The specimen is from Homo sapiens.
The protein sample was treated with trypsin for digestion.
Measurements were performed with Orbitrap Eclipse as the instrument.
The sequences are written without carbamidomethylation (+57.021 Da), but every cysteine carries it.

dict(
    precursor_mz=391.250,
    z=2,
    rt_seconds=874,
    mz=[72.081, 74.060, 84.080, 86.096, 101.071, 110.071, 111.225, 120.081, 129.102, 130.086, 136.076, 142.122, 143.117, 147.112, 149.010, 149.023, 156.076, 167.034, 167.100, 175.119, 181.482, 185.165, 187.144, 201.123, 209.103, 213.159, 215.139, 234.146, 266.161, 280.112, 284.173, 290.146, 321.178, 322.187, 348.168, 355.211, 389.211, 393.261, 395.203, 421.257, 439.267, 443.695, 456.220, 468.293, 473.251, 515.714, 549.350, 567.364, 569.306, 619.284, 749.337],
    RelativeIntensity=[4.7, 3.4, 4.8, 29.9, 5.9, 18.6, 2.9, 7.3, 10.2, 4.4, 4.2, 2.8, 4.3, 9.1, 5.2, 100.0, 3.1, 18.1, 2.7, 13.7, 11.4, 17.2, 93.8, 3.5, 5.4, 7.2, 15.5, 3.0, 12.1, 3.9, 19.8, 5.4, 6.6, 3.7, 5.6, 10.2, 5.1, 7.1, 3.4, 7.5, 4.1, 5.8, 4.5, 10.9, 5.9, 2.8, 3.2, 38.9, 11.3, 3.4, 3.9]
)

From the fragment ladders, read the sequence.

The precursor appears at m/z 391.250 with charge 2+; its neutral mass is 780.485 Da.

y series, read from the C-terminus, beginning at water plus a proton (19.018):
y1 147.112: +128.094 = K
y2 284.173: +137.061 = H
y3 355.211: +71.038 = A
y4 468.293: +113.082 = L/I
y5 567.364: +99.071 = V
What remains between the final y ion and the whole peptide (MH+)? 214.13 = a gap that may be L/I + T (this step gives no order)

Putting the steps together: [gap 214.13]VLAHK. This is not a full sequence. L stands for leucine or isoleucine, which have the same mass.

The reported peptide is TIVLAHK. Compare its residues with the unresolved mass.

TI accounts for the 214.13 gap (calc. 214.132).
Calculated mass 780.486 Da; observed 780.485 Da.

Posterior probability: 0.99
Fragment ions: 187.144 is a(2); 567.364 is y(5); 86.096 is L/I immonium; 284.173 is y(2); 110.071 is H immonium; 185.165 is int(IV-CO); 215.139 is b(2); 266.161 is y(2)-H2O; 468.293 is y(4); 129.102 is y(1)-H2O; 355.211 is y(3); 147.112 is y(1); 421.257 is int(VLAH); 213.159 is int(IV); 209.103 is int(AH); 84.080 is K-NH3 immonium; 72.081 is V immonium; 130.086 is y(1)-NH3; 322.187 is int(LAH); 74.060 is a(1)